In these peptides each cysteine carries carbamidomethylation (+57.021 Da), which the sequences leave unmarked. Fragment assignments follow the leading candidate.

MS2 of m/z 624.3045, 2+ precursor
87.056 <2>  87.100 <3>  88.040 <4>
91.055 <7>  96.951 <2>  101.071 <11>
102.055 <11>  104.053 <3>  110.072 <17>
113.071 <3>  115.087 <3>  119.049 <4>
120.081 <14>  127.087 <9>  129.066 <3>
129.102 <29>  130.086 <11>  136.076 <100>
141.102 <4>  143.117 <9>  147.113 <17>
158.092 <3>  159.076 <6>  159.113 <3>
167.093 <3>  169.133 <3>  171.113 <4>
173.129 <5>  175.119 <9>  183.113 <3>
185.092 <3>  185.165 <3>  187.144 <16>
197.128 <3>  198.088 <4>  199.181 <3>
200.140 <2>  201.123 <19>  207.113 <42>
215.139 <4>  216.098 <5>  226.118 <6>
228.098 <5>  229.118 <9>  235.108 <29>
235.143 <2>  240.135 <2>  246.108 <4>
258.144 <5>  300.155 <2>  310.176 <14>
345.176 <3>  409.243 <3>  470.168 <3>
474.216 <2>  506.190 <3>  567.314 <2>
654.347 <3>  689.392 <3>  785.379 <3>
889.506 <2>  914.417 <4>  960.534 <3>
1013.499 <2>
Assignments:
| m/z | ion |
|---|---|
| 147.113 | y1 |
| 310.176 | y2 |
| 409.243 | y3 |
| 567.314 | y5 |
| 654.347 | y6 |
| 785.379 | y7 |
| 914.417 | y8 |
| 1013.499 | y9 |
| 235.108 | b2 |
| 129.102 | y1-H2O |
| 130.086 | y1-NH3 |
| 207.113 | a2 |
| 143.117 | AV-CO internal |
| 159.076 | SA internal |
| 171.113 | AV internal |
| 201.123 | VE-CO internal |
| 228.098 | SSA-H2O internal |
| 229.118 | VE internal |
| 240.135 | SAV-H2O internal |
| 246.108 | SSA internal |
| 258.144 | SAV internal |
| 300.155 | AVE internal |
| 345.176 | SSAV internal |
| 102.055 | immonium E |
| 104.053 | immonium M |
| 136.076 | immonium Y |
Best candidate: YAVEMSSAVYK
P(correct): 99%
Mods: none
Calculated monoisotopic mass: 1246.5904 Da
Error: +3.3 ppm
Bonds covered: 8 of 10
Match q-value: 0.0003
Observed mass: 1246.594 Da

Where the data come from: Protein digestion was performed with trypsin. The fragments were produced by HCD.